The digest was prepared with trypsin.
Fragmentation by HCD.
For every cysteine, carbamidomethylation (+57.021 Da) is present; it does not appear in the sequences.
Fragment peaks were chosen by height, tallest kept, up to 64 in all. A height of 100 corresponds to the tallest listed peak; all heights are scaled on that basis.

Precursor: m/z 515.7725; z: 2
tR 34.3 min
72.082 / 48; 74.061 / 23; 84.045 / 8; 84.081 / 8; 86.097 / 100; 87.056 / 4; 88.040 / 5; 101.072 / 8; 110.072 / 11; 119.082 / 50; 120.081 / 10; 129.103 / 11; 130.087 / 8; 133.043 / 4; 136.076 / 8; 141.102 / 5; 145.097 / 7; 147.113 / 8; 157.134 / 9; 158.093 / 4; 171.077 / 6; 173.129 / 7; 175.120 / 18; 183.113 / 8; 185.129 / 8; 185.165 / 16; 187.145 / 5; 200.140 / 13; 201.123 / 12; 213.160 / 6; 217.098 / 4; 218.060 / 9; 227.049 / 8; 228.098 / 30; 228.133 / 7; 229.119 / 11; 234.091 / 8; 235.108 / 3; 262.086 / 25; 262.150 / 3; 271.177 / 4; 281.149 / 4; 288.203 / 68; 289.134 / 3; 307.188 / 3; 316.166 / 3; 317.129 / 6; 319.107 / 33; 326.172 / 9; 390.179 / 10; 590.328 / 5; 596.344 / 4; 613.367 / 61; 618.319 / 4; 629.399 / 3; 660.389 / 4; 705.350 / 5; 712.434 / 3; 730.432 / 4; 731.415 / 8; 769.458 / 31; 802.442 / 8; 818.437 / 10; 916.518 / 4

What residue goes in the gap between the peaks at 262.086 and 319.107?
The gap equals 57.021 and corresponds to glycine (G), which has a residue mass of 57.021.

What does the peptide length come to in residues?
Residues: 9.

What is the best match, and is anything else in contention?
TCGVPLDIR (confidence 99%)

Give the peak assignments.
86.097 = immonium L/I, 288.203 = y2, 613.367 = y5, 72.082 = immonium V, 319.107 = b3, 769.458 = y7, 262.086 = b2, 74.061 = a1, 175.120 = y1, 201.123 = LD-CO internal, 229.119 = LD internal, 326.172 = PLD internal, 218.060 = CG internal, 234.091 = a2, 317.129 = CGV internal, 88.040 = immonium D, 133.043 = immonium C(cam), 596.344 = y5-NH3, 158.093 = y1-NH3, 271.177 = y2-NH3, 712.434 = y6, 307.188 = y5++

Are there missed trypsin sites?
Missed sites: 0.

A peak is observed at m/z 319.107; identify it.
The peak at m/z 319.107 is the ion b3, which here means the first 3 residues (TCG), charge 1+.

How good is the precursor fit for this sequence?
The theoretical m/z is 515.7711, which gives an error of +2.6 ppm.

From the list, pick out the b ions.
b2 and b3.